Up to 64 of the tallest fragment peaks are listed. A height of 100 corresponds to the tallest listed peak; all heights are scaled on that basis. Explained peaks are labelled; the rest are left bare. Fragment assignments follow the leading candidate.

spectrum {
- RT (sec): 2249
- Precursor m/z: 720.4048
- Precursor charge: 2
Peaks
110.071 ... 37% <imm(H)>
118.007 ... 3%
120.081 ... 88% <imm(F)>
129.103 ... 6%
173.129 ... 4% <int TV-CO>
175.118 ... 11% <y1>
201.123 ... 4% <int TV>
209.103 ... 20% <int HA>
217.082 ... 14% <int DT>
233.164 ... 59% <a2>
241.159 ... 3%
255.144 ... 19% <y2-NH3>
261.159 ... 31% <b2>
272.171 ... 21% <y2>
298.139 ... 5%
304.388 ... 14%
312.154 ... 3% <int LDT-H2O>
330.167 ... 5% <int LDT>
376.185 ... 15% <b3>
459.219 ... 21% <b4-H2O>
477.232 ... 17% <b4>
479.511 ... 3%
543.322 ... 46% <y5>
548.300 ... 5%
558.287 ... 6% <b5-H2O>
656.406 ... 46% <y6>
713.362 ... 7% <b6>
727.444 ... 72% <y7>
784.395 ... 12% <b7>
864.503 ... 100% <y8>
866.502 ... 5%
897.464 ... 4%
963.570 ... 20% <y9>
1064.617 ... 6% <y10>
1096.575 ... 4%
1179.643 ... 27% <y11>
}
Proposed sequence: FLDTVHAIGTLPR
Assignment confidence: 0.99
Other candidates: none
PTMs: none; Elemental formula: C66H106N18O18; Theoretical neutral mass: 1438.7932 Da; Mass error: +1.2 ppm; Matched intensity: 93%; Cleavages seen: 9 of 12; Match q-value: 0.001

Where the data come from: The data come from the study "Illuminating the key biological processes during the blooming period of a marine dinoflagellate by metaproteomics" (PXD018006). Organism(s): Prorocentrum donghaiense. The sample: material: cells (field phytoplankton); setting: coastal sea, dinoflagellate bloom area; extract: tryptic peptides, high-pH reversed-phase fraction. The digesting enzyme was trypsin. Precursors were fragmented using HCD; instrument: Q Exactive HF.